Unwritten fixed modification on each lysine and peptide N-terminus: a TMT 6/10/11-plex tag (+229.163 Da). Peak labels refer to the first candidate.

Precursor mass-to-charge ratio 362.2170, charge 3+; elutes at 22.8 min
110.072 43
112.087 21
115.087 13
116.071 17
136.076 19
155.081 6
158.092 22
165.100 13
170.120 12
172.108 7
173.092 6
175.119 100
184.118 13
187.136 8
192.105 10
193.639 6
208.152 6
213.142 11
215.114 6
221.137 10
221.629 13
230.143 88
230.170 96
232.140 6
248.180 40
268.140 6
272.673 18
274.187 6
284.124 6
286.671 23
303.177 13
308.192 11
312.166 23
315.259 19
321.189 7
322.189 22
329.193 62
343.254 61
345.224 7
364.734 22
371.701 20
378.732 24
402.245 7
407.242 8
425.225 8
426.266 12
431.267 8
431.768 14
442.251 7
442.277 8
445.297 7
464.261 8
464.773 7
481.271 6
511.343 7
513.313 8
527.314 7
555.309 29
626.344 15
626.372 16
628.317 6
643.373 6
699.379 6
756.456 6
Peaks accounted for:
| m/z | ion |
|---|---|
| 175.119 | y1 +R |
| 232.140 | y2 +G |
| 329.193 | y3 +P |
| 165.100 | y3(2+) |
| 442.277 | y4 +L |
| 513.313 | y5 +A |
| 699.379 | y7 +GE |
| 193.639 | b1(2+) +R |
| 286.671 | b3(2+) +GE |
| 643.373 | b4 +A |
| 322.189 | b4(2+) |
| 756.456 | b5 +L |
| 378.732 | b5(2+) |
| 158.092 | y1-NH3 |
| 215.114 | y2-NH3 |
| 312.166 | y3-NH3 |
| 426.266 | b2-NH3 |
| 213.142 | b2-H2O(2+) |
| 555.309 | b3-NH3 |
| 626.344 | b4-NH3 |
| 112.087 | immonium R-NH3 |
| 230.170 | cleaved tag |
Top candidate: RGEALPGR - 99%
Modifications: only the fixed ones; Formula: C43[13C]4H82N15[15N]O13; Calculated mass: 1083.6352 Da; Mass error: -5.5 ppm; Cleavages seen: 6 of 7; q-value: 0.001; Neutral mass: 1083.629 Da; Residues the ladder does not order: G2-E3

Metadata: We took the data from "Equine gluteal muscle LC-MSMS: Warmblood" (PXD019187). The analysed material came from Equus caballus. Sample details: strain: Warmblood; material: gluteus medius muscle; mixed groups: myofibrillar myopathy and control horses in one TMT10 set; extract: RIPA buffer protein extract, tryptic peptides. The proteins underwent trypsin digestion. For these measurements the instrument was Q Exactive HF.